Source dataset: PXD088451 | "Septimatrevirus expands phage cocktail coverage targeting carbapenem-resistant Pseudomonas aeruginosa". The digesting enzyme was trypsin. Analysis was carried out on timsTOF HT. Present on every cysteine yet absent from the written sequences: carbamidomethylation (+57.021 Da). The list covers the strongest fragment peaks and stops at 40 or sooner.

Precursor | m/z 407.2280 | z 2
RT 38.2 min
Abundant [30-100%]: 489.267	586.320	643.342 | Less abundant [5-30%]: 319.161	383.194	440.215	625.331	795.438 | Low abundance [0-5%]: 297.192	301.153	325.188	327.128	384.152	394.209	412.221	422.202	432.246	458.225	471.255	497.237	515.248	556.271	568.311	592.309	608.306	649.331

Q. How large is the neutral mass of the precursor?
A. The calculation (m/z − 1.00728) × 2 returns 812.441 Da.

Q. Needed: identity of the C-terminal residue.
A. K (lysine).

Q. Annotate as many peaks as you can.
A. y3+ 319.16, y4+ 432.25, y5+ 489.27, y6+ 586.32, y7+ 643.34, b4+ 325.19, y3-H2O+ 301.15, y5-H2O+ 471.26, y6-H2O+ 568.31, y7-H2O+ 625.33, b7-H2O+ 592.31, b8-H2O+ 649.33, a4+ 297.19, internal PGLD 383.19, internal PGLDG 440.22

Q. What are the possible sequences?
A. GLGPGLDGK
Match probability: 0.99
Alternatives: -

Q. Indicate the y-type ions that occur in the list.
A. y3, y4, y5, y6 and y7.

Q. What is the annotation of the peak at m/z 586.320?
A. The peak at m/z 586.320 is y6+: the last 6 residues (PGLDGK), charge 1+.

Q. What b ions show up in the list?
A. b4.